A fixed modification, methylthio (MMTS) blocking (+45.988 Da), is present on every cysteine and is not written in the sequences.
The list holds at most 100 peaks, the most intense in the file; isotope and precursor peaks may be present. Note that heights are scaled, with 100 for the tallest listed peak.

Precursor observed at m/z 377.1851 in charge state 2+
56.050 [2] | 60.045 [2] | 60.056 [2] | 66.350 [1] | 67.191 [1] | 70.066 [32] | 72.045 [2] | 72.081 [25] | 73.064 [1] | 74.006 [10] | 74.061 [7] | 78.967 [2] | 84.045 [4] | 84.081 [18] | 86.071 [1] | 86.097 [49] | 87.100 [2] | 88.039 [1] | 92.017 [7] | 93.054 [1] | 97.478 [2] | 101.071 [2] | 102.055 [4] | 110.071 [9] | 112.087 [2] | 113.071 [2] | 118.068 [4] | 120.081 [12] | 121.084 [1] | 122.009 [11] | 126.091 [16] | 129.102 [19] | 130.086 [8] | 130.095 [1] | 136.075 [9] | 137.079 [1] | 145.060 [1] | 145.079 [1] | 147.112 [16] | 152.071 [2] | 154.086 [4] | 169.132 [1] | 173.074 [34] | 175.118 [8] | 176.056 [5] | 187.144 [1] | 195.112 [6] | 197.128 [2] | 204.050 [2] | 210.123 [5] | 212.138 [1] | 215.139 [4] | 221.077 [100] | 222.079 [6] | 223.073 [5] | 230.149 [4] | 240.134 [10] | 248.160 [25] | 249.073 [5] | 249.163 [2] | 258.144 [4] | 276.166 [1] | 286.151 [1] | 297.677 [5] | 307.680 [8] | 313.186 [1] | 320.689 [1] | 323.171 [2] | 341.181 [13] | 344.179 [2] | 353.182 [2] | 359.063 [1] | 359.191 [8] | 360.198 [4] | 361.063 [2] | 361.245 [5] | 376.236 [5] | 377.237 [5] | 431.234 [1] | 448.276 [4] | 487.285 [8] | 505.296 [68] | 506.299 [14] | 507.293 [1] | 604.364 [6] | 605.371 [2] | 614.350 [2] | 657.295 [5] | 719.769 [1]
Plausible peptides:
  CVGSLTK (high)
Modifications: only the fixed ones; Elemental formula: C30H56N8O10S2; Monoisotopic mass: 752.3561 Da; Precursor error: -0.6 ppm; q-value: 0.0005; Precursor neutral mass: 752.356 Da; Order not shown by the fragments: none
Peak annotations: [(221.077, "a2"), (505.296, "y5"), (86.097, "immonium L/I"), (72.081, "immonium V"), (248.160, "y2"), (129.102, "y1-H2O"), (84.081, "immonium K-NH3"), (147.112, "y1"), (506.299, "y5 isotope"), (122.009, "a1"), (240.134, "internal-GSL-H2O"), (130.086, "y1-NH3"), (359.191, "internal-GSLT"), (487.285, "y5-H2O"), (74.061, "immonium T"), (222.079, "a2 isotope"), (604.364, "y6"), (249.073, "b2"), (361.245, "y3"), (258.144, "internal-GSL"), (215.139, "internal-LT"), (230.149, "y2-H2O"), (448.276, "y4"), (360.198, "internal-GSLT isotope"), (249.163, "y2 isotope"), (87.100, "immonium L/I isotope"), (605.371, "y6 isotope"), (197.128, "internal-LT-H2O"), (60.045, "immonium S"), (145.060, "internal-GS"), (187.144, "internal-LT-CO")]

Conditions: Sample organism: Saccharomyces cerevisiae. Digestion enzyme: trypsin. Spectra were acquired on Q Exactive.